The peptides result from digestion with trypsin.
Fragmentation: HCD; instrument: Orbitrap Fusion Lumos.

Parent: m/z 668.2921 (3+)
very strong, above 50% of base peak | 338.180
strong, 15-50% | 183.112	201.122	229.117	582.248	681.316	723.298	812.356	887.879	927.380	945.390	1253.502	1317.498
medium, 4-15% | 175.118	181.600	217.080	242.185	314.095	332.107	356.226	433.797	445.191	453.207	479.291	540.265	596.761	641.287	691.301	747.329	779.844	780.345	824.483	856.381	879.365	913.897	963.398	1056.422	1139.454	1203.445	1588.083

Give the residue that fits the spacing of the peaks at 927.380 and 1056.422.
The gap comes to 129.042. The residue that fits is glutamine (Q) with deamidation, residue mass 129.043.

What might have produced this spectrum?
- LDSELKNM(ox)Q(deam)DMVEDYR (prob. 0.95)

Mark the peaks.
y2 338.180
y5 681.316
y4 582.248
y6 812.356
b2 229.117
y14²⁺ 887.879
y10-CH4SO 1253.502
y10 1317.498
a2 201.122
y15²⁺ 945.390
y7 927.380
y11²⁺ 723.298
y3 453.207
y1 175.118
y9-CH4SO 1139.454
y8 1056.422
int LK 242.185
y12²⁺ M+1 780.345
y11-CH4SO²⁺ 691.301
y14-NH3²⁺ 879.365
int DSE-H2O 314.095
int SE 217.080
b4 445.191
y12²⁺ 779.844
int LKN 356.226
int DSE 332.107
b5-H2O 540.265

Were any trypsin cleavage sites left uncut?
1 in total, after K6.